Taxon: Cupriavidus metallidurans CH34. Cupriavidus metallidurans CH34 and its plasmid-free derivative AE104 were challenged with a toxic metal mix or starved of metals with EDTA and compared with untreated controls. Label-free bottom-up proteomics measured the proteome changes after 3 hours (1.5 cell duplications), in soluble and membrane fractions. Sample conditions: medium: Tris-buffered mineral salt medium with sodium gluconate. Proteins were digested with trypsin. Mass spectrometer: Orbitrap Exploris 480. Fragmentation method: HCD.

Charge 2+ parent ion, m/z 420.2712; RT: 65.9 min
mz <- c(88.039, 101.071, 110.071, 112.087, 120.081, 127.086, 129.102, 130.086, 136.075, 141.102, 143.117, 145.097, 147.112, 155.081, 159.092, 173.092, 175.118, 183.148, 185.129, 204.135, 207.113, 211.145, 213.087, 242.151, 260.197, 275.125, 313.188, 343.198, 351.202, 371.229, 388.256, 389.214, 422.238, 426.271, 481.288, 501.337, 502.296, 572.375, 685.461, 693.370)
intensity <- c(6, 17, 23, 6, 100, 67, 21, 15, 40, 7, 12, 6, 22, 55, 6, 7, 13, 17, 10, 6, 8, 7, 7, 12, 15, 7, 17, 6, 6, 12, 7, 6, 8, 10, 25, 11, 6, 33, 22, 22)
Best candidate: GPLAIQLK
Match probability: 99%
PTMs: none; Calculated mass: 838.5276 Da; Share of listed intensity explained: 46%; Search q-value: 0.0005; Observed mass: 838.528 Da; Order not shown by the fragments: G1-P2
Peaks accounted for:
- a2, 127.086
- b2, 155.081
- y5, 572.375
- y1, 147.112
- y6, 685.461
- y1-H2O, 129.102
- int(AIQ), 313.188
- Imm-Q, 101.071
- y2, 260.197
- y1-NH3, 130.086
- y3-NH3, 371.229
- y4, 501.337
- int(LAIQ), 426.271
- y3, 388.256